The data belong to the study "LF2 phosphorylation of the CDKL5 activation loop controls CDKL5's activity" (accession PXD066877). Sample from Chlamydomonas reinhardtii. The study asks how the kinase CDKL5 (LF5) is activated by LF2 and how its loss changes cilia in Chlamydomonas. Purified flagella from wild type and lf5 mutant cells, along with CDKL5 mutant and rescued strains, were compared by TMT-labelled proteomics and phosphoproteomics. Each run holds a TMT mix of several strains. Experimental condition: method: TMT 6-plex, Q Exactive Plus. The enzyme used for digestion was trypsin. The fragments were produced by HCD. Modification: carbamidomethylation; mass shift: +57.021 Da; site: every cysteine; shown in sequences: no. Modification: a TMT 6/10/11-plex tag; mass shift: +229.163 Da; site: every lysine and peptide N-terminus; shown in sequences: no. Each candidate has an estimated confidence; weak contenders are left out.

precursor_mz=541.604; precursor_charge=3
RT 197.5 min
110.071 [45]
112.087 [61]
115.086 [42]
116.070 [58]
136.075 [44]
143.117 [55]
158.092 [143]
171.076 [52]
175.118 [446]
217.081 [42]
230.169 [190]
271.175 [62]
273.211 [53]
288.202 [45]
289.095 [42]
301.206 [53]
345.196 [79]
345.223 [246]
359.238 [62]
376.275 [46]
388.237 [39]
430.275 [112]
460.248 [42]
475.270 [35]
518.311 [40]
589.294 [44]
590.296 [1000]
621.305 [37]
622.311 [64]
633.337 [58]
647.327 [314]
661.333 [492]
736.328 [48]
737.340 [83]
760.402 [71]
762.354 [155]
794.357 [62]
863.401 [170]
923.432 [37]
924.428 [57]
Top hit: ASSDAVTDGCAALR
Chance of being right: 0.98
PTMs: only the fixed ones
Molecular formula: C62[13C]4H112N19[15N]O25S
Matched intensity: 76%
Protein match: Fibrocystin-L (CHLRE_07g340450v5, A0A2K3DKH4)
Protein's organism: Chlamydomonas reinhardtii
Neutral mass: 1621.790 Da
Fragment matches: 112.087 (immonium R-NH3); 158.092 (y(1)-NH3); 175.118 (y(1)); 217.081 (TD internal); 230.169 (whole tag); 271.175 (y(2)-NH3); 273.211 (a(1)); 288.202 (y(2)); 289.095 (GCA internal); 301.206 (b(1)); 359.238 (y(3)); 388.237 (b(2)); 430.275 (y(4)); 475.270 (b(3)); 590.296 (b(4)); 633.337 (a(5)); 647.327 (y(6)); 661.333 (b(5)); 760.402 (b(6)); 762.354 (y(7)); 863.401 (y(8))